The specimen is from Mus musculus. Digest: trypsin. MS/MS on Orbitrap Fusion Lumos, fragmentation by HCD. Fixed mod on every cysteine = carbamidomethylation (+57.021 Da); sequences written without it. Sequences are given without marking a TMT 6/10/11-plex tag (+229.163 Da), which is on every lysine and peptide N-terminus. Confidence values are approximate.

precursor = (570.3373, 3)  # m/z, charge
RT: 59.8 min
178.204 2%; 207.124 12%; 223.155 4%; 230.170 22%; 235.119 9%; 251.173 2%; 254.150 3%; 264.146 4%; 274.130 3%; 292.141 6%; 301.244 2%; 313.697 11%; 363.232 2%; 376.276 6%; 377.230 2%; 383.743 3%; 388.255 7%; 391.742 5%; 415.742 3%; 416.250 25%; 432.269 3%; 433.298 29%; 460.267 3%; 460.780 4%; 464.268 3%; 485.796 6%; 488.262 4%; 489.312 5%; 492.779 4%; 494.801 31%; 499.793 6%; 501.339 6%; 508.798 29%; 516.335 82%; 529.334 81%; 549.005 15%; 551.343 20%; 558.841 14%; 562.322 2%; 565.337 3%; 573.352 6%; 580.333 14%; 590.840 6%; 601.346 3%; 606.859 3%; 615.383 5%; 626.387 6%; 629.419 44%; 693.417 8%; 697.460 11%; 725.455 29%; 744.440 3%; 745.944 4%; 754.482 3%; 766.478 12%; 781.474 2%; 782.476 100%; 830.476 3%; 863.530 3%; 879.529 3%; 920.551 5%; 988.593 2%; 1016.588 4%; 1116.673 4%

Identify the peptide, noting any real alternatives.
WLPVGPHIM[Oxidation]GK [near certain]

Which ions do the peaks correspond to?
376.276 → y1
433.298 → y2
580.333 → y3
693.417 → y4
830.476 → y5
415.742 → y5++
464.268 → y6++
492.779 → y7++
590.840 → y9++
416.250 → b1
529.334 → b2
626.387 → b3
725.455 → b4
782.476 → b5
879.529 → b6
1016.588 → b7
508.798 → b7++
565.337 → b8++
516.335 → y3-CH4SO
562.322 → y3-H2O
629.419 → y4-CH4SO
766.478 → y5-CH4SO
383.743 → y5-CH4SO++
863.530 → y6-CH4SO
432.269 → y6-CH4SO++
920.551 → y7-CH4SO
460.780 → y7-CH4SO++
1116.673 → y9-CH4SO
558.841 → y9-CH4SO++
499.793 → b7-H2O++
388.255 → a1
501.339 → a2
697.460 → a4
754.482 → a5
988.593 → a7
549.005 → precursor-CH4SO+++
207.124 → int PH-CO
235.119 → int PH
254.150 → int PVG
292.141 → int GPH
488.262 → int PVGPH
601.346 → int PVGPHI
230.170 → whole tag

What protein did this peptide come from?
Thiol S-methyltransferase TMT1B (Tmt1b, Q9DD20), residues 231 to 241.

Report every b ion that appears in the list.
b1, b2, b3, b4, b5, b6, b7 and b8.

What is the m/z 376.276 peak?
The ion y1 gives the peak at m/z 376.276; it corresponds to the last residue (K), charge 1+.

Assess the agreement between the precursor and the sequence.
The expected m/z is 570.3373, making the error 0.0 ppm.